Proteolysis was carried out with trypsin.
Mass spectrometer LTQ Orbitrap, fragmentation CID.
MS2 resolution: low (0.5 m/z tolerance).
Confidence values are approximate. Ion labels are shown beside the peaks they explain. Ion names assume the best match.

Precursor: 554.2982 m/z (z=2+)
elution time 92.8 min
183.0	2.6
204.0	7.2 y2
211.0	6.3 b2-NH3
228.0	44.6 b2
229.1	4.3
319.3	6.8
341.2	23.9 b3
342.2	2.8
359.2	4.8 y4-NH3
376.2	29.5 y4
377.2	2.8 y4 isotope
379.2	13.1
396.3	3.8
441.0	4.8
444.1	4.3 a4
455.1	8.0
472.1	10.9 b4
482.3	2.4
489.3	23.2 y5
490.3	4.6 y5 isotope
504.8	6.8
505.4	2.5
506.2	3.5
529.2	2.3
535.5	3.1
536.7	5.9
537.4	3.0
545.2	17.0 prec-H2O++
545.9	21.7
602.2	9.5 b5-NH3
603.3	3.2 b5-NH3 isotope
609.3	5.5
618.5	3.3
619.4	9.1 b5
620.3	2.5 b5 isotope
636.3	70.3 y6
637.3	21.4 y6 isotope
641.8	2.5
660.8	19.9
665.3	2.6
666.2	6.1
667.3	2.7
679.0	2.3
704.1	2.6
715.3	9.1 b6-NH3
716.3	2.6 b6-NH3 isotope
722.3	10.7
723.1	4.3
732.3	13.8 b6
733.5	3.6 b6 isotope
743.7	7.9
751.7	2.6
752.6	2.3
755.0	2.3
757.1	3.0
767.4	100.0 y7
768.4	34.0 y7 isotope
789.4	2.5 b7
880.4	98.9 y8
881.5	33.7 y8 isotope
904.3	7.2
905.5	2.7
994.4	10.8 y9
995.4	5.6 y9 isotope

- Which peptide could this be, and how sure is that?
    INIMFLGDGK | almost certain, 99%

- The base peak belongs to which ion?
  Peak at m/z 767.4, assigned y7: the last 7 residues (MFLGDGK), charge 1+.

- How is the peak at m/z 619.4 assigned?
  The ion at m/z 619.4 is b5, corresponding to the first 5 residues (INIMF), charge 1+.